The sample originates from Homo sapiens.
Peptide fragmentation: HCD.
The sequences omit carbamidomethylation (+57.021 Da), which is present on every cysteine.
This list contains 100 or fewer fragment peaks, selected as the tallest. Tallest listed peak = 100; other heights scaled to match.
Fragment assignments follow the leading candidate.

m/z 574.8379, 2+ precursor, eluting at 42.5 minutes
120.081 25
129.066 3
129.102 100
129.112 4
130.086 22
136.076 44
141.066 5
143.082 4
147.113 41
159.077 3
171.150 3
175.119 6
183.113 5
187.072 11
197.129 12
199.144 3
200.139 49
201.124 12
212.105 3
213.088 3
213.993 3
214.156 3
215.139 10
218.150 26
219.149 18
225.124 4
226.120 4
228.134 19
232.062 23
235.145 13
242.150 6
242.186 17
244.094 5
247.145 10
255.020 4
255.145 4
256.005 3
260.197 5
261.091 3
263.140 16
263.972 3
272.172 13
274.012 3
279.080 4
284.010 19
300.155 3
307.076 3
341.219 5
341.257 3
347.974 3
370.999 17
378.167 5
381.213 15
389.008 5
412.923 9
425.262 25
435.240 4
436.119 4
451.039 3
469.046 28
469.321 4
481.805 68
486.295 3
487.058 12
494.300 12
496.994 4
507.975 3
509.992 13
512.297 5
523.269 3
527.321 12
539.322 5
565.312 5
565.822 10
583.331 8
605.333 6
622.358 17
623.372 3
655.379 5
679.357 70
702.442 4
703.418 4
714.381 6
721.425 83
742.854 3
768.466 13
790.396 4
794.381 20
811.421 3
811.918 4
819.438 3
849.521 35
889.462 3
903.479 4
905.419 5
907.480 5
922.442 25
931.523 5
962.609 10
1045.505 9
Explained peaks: 147.113 = y1, 218.150 = y2, 381.213 = y3, 494.300 = y4, 622.358 = y5, 721.425 = y6, 849.521 = y7, 425.262 = y7^2, 962.609 = y8, 481.805 = y8^2, 539.322 = y9^2, 187.072 = b2, 300.155 = b3, 527.321 = b5, 655.379 = b6, 768.466 = b7, 931.523 = b8, 129.102 = y1-H2O, 130.086 = y1-NH3, 200.139 = y2-H2O, 201.124 = y2-NH3, 605.333 = y5-NH3, 159.077 = a2, 341.219 = VQL internal, 341.257 = LKV internal, 136.076 = immonium Y
Candidates, best first:
1. ADLKVQLYAK | 0.99
Formula: C53H89N13O15
Calculated mass: 1147.6601 Da
Error: +1.0 ppm
Backbone bonds with an ion: 9 of 9
Protein match: Prefoldin subunit 4 (PFDN4, Q9NQP4)
Protein positions: 113-122
Precursor neutral mass: 1147.661 Da